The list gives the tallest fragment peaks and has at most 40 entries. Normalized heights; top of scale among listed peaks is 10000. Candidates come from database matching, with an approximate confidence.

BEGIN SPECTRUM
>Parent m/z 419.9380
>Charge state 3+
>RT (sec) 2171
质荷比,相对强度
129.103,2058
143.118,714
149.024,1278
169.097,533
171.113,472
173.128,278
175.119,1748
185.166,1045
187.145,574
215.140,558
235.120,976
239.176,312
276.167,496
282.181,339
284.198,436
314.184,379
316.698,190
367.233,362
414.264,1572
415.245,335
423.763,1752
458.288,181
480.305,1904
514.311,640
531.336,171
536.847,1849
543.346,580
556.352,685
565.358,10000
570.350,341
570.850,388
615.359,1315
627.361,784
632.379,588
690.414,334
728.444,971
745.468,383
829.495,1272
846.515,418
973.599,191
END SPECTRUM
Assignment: KGLLTLTVRTR
Estimated probability: 99%
Modifications: none
Molecular formula: C55H104N18O15
Explained intensity: 76%
Backbone bonds with an ion: 9 of 10
Protein: Pro-interleukin-16 (IL16, Q14005)
Position in protein: 292-302
Species: Homo sapiens
Neutral mass: 1256.792 Da
Peak identities: int GL-CO 143.12, b2-NH3 169.10, int GL 171.11, y1 175.12, int LT-CO 187.15, int LT 215.14, y2 276.17, b3-NH3 282.18, int GLL 284.20, y5++ 316.70, p-NH3+++ 414.26, y3-NH3 415.25, y7++ 423.76, y8++ 480.31, y4-NH3 514.31, y4 531.34, y9++ 536.85, y10-H2O++ 556.35, y10++ 565.36, y5-NH3 615.36, y5 632.38, y6-NH3 728.44, y6 745.47, y7-NH3 829.50, y7 846.52

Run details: Sample species: Homo sapiens. Peptides were produced with trypsin as the protease. The fragments were produced by HCD.